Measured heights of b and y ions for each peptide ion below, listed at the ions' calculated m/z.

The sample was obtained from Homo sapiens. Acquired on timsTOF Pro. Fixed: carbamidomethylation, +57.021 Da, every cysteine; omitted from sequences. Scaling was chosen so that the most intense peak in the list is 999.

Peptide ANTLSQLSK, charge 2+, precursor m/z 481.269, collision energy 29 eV
	234.145 (999) y2
	287.135 (544) b3
	347.229 (463) y3
	475.287 (257) y4
	562.320 (940) y5
	675.404 (774) y6
	776.451 (364) y7
	890.494 (333) y8

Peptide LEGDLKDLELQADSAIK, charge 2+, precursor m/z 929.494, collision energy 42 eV
	260.197 (850) y2
	415.182 (765) b4
	528.266 (458) b5
	533.293 (598) y5
	604.330 (681) y6
	656.361 (840) b6
	732.389 (999) y7
	771.388 (794) b7
	845.473 (486) y8
	884.472 (784) b8
	974.515 (430) y9
	1087.599 (625) y10
	1126.599 (775) b10
	1202.626 (579) y11
	1254.658 (495) b11

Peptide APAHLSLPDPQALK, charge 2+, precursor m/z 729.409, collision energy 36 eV
	260.197 (559) y2
	331.234 (666) y3
	377.193 (542) b4
	459.293 (387) y4
	490.277 (408) b5
	556.345 (569) y5
	577.309 (408) b6
	690.393 (999) b7
	768.425 (161) y7
	881.509 (419) y8
	902.473 (392) b9
	968.541 (510) y9

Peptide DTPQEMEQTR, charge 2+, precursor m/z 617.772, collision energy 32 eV
	404.225 (696) y3
	442.193 (248) b4
	533.268 (496) y4
	571.236 (386) b5
	664.308 (999) y5
	702.276 (531) b6
	793.351 (648) y6
	921.409 (379) y7
	1018.462 (606) y8

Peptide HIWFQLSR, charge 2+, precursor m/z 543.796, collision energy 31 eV
	251.150 (363) b2
	262.151 (322) y2
	375.235 (336) y3
	437.230 (430) b3
	503.294 (712) y4
	584.298 (296) b4
	650.362 (314) y5
	836.441 (999) y6
	949.525 (484) y7

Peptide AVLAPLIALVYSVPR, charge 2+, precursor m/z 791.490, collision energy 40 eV
	284.197 (743) b3
	371.240 (999) y3
	458.272 (603) y4
	621.336 (726) y5
	720.404 (570) y6
	833.488 (537) y7
	862.576 (818) b9
	904.525 (685) y8
	1017.609 (627) y9
	1227.746 (784) y11

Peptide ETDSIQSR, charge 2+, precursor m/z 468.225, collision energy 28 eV
	262.151 (999) y2
	346.124 (560) b3
	390.210 (445) y3
	503.294 (714) y4
	590.326 (511) y5
	705.353 (511) y6

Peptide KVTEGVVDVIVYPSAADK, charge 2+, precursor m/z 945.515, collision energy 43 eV
	588.299 (999) y6
	614.351 (274) b6
	751.362 (654) y7
	828.446 (548) b8
	850.430 (619) y8
	927.515 (477) b9
	963.515 (469) y9
	1040.599 (495) b10
	1177.610 (327) y11

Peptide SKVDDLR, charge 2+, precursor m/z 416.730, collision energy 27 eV
	288.203 (846) y2
	315.203 (286) b3
	403.230 (644) y3
	430.230 (540) b4
	518.257 (342) y4
	617.325 (999) y5
	745.420 (334) y6

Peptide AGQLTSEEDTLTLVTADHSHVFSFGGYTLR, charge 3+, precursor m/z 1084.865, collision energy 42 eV
	257.124 (491) b3
	370.208 (603) b4
	471.256 (420) b5
	558.288 (284) b6
	609.336 (384) y5
	666.357 (184) y6
	687.331 (300) b7
	754.376 (999) y13 2+
	897.932 (244) y16 2+
	900.457 (344) y8
	947.466 (276) y17 2+
	1004.008 (304) y18 2+
	1047.526 (392) y9
	1054.532 (468) y19 2+
	1111.074 (316) y20 2+
	1145.532 (388) b11
	1220.585 (436) b23 2+
	1283.632 (312) y23 2+
	1283.653 (268) y11
	1348.154 (128) y24 2+
	1391.670 (392) y25 2+
	1442.193 (532) y26 2+
	1498.735 (539) y27 2+

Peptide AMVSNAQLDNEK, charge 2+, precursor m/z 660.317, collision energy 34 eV
	203.085 (528) b2
	276.155 (993) y2
	389.185 (659) b4
	390.198 (452) y3
	503.228 (741) b5
	505.225 (949) y4
	574.265 (402) b6
	618.309 (999) y5
	702.324 (584) b7
	746.368 (377) y6
	817.405 (402) y7
	931.448 (961) y8
	1018.480 (578) y9
	1117.548 (641) y10
	1248.589 (289) y11

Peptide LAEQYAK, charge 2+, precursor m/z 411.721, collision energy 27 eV
	218.150 (299) y2
	381.213 (518) y3
	442.230 (266) b4
	509.272 (341) y4
	638.314 (934) y5
	709.352 (999) y6

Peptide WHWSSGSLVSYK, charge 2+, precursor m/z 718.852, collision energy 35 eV
	310.176 (138) y2
	324.146 (999) b2
	397.208 (314) y3
	496.277 (108) y4
	510.225 (375) b3
	597.257 (87) b4
	609.361 (160) y5
	684.289 (96) b5
	696.393 (101) y6
	741.310 (77) b6
	753.414 (74) y7
	828.342 (160) b7
	840.446 (209) y8
	927.478 (605) y9
	941.426 (63) b8
	1040.495 (91) b9
	1113.557 (521) y10
	1127.527 (66) b10
	1250.616 (76) y11